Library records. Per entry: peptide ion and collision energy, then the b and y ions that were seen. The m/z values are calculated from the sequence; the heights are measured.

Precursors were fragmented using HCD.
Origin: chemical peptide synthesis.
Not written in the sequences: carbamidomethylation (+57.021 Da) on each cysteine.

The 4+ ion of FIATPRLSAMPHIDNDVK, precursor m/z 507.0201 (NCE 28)
147.1128 130 y1
246.1812 410 y2
261.1598 100 b2
420.7141 20 y7++
469.2405 140 y8++
475.2511 30 y4
479.2794 40 b9++
531.6119 30 y14+++
565.2945 50 y15+++
588.9736 999 y16+++
590.2780 50 y5
626.6683 180 y17+++
703.3621 110 y6
796.9143 30 y14++
840.4210 50 y7
937.4738 50 y8

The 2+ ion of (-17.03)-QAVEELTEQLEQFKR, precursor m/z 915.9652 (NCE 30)
175.1190 360 y1
282.1448 380 b3
303.2139 180 y2
411.1874 440 b4
450.2823 250 y3
540.2300 719 b5
578.3409 330 y4
589.8118 160 y9++
646.3539 220 y10++
653.3141 290 b6
707.3835 320 y5
710.8752 280 y11++
754.3618 180 b7
775.3965 260 y12++
820.4676 380 y6
824.9307 90 y13++
948.5261 460 y7
1077.5687 519 y8
1124.5470 110 b10
1178.6165 999 y9
1291.7004 400 y10
1420.7430 150 y11
1549.7856 60 y12

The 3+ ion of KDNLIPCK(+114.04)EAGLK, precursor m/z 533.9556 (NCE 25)
147.1128 50 y1
244.1292 10 b2
292.6738 20 b5++
317.2183 30 y3
358.1721 20 b3
380.2216 10 y6++
388.2554 40 y4
460.2369 10 y7++
471.2562 290 b4
508.7633 999 y8++
517.2980 50 y5
565.3054 30 y9++
584.3402 410 b5
681.3930 20 b6
736.3823 30 y12++
759.4359 70 y6
919.4666 50 y7
1016.5193 330 y8

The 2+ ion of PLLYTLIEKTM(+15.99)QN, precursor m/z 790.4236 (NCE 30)
133.0608 40 y1
211.1441 999 b2
261.1194 100 y2
324.2282 669 b3
408.1548 70 y3
487.2915 190 b4
509.2024 50 y4
588.3392 120 b5
637.2974 210 y5
701.4232 140 b6
724.3969 40 b12++
766.3400 280 y6
814.5073 60 b7
879.4241 320 y7
943.5499 40 b8
992.5081 240 y8
1093.5558 280 y9
1172.6925 20 b10
1256.6191 230 y10
1369.7031 130 y11
1482.7872 20 y12

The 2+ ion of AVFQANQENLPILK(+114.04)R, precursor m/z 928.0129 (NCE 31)
171.1128 110 b2
175.1190 210 y1
318.1812 80 b3
417.2568 200 y2
446.2398 90 b4
517.2769 100 b5
530.3409 230 y3
631.3198 40 b6
643.4250 30 y4
669.8781 10 y10++
705.3966 30 y11++
740.4777 999 y5
759.3784 40 b7
769.4259 20 y12++
842.9601 70 y13++
853.5618 170 y6
888.4210 40 b8
967.6047 330 y7
1002.4639 30 b9
1096.6473 340 y8
1115.5480 100 b10
1224.7059 190 y9
1338.7488 290 y10
1409.7859 240 y11
1537.8445 50 y12

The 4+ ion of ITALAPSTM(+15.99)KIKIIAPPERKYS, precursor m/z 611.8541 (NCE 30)
106.0499 54 y1
199.1077 21 y3++
215.1390 408 b2
277.1583 32 y4++
286.1761 419 b3
390.2060 21 y6++
399.2602 75 b4
438.7323 601 y7++
470.2973 54 b5
474.2509 107 y8++
530.7929 43 y9++
553.3093 43 y4
587.3350 64 y10++
626.6888 43 y16+++
636.3732 32 b12++
651.3824 43 y11++
654.3821 21 b7
659.0397 999 y17+++
682.3519 32 y5
682.7188 483 y18+++
720.4134 150 y19+++
744.0925 226 y20+++
777.7750 140 y21+++
779.4046 172 y6
845.4896 21 y14++
876.4574 612 y7
896.0135 21 y15++
939.5295 64 y16++
947.4945 193 y8
988.0559 333 y17++
1023.5745 86 y18++
1024.6005 86 b19++
1060.5786 97 y9
1080.1165 21 y19++
1173.6626 32 y10